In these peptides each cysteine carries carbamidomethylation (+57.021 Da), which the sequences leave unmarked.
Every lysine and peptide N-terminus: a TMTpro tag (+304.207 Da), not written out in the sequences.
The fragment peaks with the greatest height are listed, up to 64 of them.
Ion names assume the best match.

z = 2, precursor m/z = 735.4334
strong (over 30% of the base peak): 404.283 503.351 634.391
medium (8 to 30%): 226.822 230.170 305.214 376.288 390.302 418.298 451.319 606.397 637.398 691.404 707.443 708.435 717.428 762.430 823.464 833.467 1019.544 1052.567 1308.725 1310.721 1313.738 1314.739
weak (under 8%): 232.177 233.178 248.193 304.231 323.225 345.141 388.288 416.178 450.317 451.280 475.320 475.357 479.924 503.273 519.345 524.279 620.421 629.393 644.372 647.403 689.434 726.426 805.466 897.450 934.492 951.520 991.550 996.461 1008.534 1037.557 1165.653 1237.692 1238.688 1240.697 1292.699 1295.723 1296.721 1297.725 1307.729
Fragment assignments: 451.319 is y1 +K; 637.398 is y2 +W; 708.435 is y3 +A; 823.464 is y4 +D; 951.520 is y5 +Q; 1052.567 is y6 +T; 418.298 is b1 +I; 519.345 is b2 +T; 647.403 is b3 +Q; 762.430 is b4 +D; 833.467 is b5 +A; 1019.544 is b6 +W; 691.404 is y3-NH3; 934.492 is y5-NH3; 629.393 is b3-H2O; 390.302 is a1; 991.550 is a6; 726.426 is precursor-H2O++; 345.141 is internal-TQD; 416.178 is internal-TQDA; 305.214 is whole tag
Likeliest peptide: ITQDAWK - secure, 99%
Modifications: only the fixed ones | Molecular formula: C55[13C]14H110N12[15N]4O18 | Precursor error: -0.9 ppm | Cleavages seen: 6 of 6 | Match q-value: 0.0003 | Order not fixed by the main ion series: none

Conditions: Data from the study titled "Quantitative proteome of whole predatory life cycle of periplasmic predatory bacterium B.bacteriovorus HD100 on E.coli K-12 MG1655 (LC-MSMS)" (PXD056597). This one is from Bdellovibrio bacteriovorus HD100. Sample conditions: strain: HD100 and K-12 MG1655; material: cell pellet; genotype: wild type; medium: Ca/HEPES buffer. Cleaved with trypsin. The data come from Orbitrap Fusion Lumos.